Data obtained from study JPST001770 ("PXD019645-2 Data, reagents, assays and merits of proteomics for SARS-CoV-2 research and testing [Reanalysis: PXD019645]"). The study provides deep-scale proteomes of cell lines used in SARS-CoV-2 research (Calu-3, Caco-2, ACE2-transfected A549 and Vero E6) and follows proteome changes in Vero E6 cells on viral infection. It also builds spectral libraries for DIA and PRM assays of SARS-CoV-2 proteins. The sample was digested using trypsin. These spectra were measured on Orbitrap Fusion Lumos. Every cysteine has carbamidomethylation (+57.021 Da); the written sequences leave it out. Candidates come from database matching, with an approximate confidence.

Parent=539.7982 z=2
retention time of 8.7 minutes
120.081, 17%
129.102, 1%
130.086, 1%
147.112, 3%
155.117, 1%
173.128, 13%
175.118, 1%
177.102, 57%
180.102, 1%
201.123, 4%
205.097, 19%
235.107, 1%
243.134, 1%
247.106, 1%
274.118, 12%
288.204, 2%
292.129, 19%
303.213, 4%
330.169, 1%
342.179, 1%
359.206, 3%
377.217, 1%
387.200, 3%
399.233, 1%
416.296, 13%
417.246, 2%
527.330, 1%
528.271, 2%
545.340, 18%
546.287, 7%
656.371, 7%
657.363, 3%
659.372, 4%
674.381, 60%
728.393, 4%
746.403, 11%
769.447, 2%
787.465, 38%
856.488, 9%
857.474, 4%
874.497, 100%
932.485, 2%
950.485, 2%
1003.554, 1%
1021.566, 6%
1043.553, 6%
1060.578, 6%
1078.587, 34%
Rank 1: GFSLEEKLR
How sure: very high, 99%
PTMs: none; Formula: C48H79N13O15; Calculated mass: 1077.5819 Da; Matched intensity: 87%; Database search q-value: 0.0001; Neutral mass: 1077.582 Da; Residues the ladder does not order: none
Interpreted peaks: 120.081 is imm. F; 173.128 is SL-CO internal; 175.118 is y1; 177.102 is a2; 201.123 is SL internal; 205.097 is b2; 235.107 is FS internal; 243.134 is LE internal; 274.118 is b3-H2O; 288.204 is y2; 292.129 is b3; 387.200 is b4-H2O; 416.296 is y3; 527.330 is y4-H2O; 545.340 is y4; 656.371 is y5-H2O; 674.381 is y5; 769.447 is y6-H2O; 787.465 is y6; 856.488 is y7-H2O; 857.474 is y7-NH3; 874.497 is y7; 1003.554 is y8-H2O; 1021.566 is y8; 1078.587 is prec